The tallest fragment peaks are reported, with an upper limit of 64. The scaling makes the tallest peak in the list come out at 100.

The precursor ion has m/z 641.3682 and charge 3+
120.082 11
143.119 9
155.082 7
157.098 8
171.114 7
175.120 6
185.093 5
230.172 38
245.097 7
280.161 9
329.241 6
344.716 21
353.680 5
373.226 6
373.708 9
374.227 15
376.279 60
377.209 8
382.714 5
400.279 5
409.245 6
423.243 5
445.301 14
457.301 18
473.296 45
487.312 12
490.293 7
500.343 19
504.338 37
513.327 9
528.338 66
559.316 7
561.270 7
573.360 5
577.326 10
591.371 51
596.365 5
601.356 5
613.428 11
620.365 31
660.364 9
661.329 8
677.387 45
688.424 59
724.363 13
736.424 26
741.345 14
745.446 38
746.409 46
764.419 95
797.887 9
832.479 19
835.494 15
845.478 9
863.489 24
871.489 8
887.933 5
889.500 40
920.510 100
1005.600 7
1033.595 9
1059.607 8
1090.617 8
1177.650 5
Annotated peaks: 376.28 y1 | 504.34 y2 | 591.37 y3 | 688.42 y4 | 344.72 y4(2+) | 745.45 y5 | 373.23 y5(2+) | 832.48 y6 | 889.50 y7 | 1059.61 y9 | 374.23 b2 | 473.30 b3 | 620.37 b4 | 677.39 b5 | 764.42 b6 | 863.49 b7 | 920.51 b8 | 1033.60 b9 | 1090.62 b10 | 1177.65 b11 | 487.31 y2-17 | 573.36 y3-18 | 871.49 y7-18 | 746.41 b6-18 | 845.48 b7-18 | 445.30 a3 | 736.42 a6 | 835.49 a7 | 1005.60 a9 | 143.12 int. GL-28 | 155.08 int. GP | 157.10 int. VG | 171.11 int. GL | 185.09 int. PS | 120.08 Imm-F | 230.17 whole tag
Top hit: [TMT6plex]-GSVFGSVGLGSGPSQK[TMT6plex]
Confidence: 99%
PTMs: a TMT 6/10/11-plex tag on the N-terminus and a TMT 6/10/11-plex tag on K16
Calculated mass: 1921.0675 Da
Intensity explained: 76%
From protein: tRNA 2-selenouridine synthase (Dhaf_3130, B8G092)
Residues: 176-191
Species: Desulfitobacterium hafniense
Measured neutral mass: 1921.083 Da
Stretches of unproven order: G1-S2

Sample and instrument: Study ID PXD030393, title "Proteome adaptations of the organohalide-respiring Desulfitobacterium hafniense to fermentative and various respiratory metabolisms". Species: Desulfitobacterium hafniense DCB-2. The sample: strain: DCB-2; material: cells; extract: OFF-Gel peptide fraction; fraction: 12. Proteins were cut into peptides with trypsin. Fragmentation: HCD; instrument: Orbitrap Fusion Lumos.